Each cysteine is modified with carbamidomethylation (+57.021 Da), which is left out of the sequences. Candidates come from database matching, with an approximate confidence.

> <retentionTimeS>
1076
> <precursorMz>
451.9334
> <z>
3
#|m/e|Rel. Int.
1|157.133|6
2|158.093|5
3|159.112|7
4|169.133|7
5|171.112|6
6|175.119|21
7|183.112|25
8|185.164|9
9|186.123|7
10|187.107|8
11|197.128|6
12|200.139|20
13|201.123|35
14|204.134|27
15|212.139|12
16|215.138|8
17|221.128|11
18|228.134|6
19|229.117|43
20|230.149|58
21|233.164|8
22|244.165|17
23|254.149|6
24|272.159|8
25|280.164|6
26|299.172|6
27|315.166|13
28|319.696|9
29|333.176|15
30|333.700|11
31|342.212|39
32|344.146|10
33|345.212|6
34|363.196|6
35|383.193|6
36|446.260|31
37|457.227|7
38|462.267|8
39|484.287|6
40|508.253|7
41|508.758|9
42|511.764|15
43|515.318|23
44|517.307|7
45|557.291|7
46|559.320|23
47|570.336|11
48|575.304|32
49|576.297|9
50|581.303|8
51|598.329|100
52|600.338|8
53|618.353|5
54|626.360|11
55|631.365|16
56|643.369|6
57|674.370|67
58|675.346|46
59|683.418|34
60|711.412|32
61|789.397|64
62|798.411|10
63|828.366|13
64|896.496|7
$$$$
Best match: VLRDNIQGITKP
Reliability: 99%
Other contenders: n/a
Modified residues: none | Chemical formula: C59H104N18O18 | Explained intensity: 28% | Cleavages seen: 7 of 11 | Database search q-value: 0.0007 | Precursor neutral mass: 1352.778 Da
Fragment matches: 185.164 a2; 244.165 y2; 254.149 internal GIT-18; 272.159 internal GIT; 299.172 internal IQG; 345.212 y3; 446.260 precursor-17^3+; 484.287 b4; 515.318 y5; 570.336 a5; 581.303 b5-17; 598.329 b5; 643.369 y6; 683.418 a6; 711.412 b6; 896.496 b8

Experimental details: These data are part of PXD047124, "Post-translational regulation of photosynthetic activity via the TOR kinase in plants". The sample material stems from Nicotiana benthamiana. The sample: material: leaf; treatment: vehicle (DMSO). Protein digestion was performed with trypsin. Recorded with HCD fragmentation (instrument: Q Exactive).